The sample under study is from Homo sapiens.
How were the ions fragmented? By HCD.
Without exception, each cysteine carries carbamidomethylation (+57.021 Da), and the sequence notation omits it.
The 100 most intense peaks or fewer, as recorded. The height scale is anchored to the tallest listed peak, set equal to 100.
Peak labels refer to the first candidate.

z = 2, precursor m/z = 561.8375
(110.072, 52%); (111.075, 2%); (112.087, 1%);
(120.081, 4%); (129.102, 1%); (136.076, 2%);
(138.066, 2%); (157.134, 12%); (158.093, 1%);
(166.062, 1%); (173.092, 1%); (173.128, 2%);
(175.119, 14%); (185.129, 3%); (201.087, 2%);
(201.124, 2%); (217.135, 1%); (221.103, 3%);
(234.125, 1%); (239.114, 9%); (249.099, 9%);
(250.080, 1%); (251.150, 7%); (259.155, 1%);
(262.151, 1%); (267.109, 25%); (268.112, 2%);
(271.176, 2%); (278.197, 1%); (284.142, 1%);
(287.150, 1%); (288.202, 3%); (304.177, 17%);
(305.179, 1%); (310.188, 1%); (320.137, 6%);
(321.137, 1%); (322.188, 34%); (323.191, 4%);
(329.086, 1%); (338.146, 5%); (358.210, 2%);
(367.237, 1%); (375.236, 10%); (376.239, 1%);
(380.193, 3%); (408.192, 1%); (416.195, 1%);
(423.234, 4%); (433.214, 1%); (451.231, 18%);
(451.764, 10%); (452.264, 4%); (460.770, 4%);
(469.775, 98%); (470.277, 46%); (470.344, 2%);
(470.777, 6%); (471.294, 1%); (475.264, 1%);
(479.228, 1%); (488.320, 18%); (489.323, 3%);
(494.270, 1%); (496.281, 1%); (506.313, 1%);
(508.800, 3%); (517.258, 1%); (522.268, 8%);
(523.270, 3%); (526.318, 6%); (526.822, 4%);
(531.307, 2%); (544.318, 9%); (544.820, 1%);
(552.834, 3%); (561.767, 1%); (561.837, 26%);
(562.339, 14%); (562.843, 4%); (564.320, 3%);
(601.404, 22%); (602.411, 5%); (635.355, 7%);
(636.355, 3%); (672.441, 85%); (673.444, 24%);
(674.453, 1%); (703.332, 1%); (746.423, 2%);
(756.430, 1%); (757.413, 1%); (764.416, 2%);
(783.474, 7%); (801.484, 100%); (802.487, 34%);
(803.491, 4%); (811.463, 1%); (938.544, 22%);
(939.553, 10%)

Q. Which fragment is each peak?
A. 110.07 immonium H; 111.08 immonium H isotope; 112.09 immonium R-NH3; 157.13 a(2); 158.09 y(1)-NH3; 173.09 internal-EA-CO; 173.13 internal-LS-CO; 175.12 y(1); 185.13 b(2); 201.09 internal-EA; 201.12 internal-LS; 239.11 internal-HE-CO; 249.10 internal-HE-H2O; 251.15 internal-LH; 267.11 internal-HE; 268.11 internal-HE isotope; 271.18 y(2)-NH3; 288.20 y(2); 304.18 b(3)-H2O; 305.18 b(3)-H2O isotope; 320.14 internal-HEA-H2O; 321.14 internal-HEA-H2O isotope; 322.19 b(3); 323.19 b(3) isotope; 338.15 internal-HEA; 358.21 y(3)-NH3; 375.24 y(3); 376.24 y(3) isotope; 380.19 internal-LHE; 423.23 a(4); 451.23 b(4); 460.77 y(8)-H2O 2+; 469.78 y(8) 2+; 470.28 y(8) 2+ isotope; 470.78 y(8) 2+ 2nd isotope; 471.29 y(4)-NH3; 488.32 y(4); 489.32 y(4) isotope; 494.27 a(5); 522.27 b(5); 523.27 b(5) isotope; 526.32 y(9) 2+; 526.82 y(9) 2+ isotope; 552.83 parent-H2O 2+; 561.84 parent 2+; 562.34 parent 2+ isotope; 562.84 parent 2+ 2nd isotope; 601.40 y(5); 602.41 y(5) isotope; 635.36 b(6); 636.36 b(6) isotope; 672.44 y(6); 673.44 y(6) isotope; 674.45 y(6) 2nd isotope; 783.47 y(7)-H2O; 801.48 y(7); 802.49 y(7) isotope; 803.49 y(7) 2nd isotope; 938.54 y(8); 939.55 y(8) isotope

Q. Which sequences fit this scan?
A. ALHEAILSIR (99%)

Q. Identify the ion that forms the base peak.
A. The peak at m/z 801.484 is the ion y(7), which here means the last 7 residues (EAILSIR), charge 1+.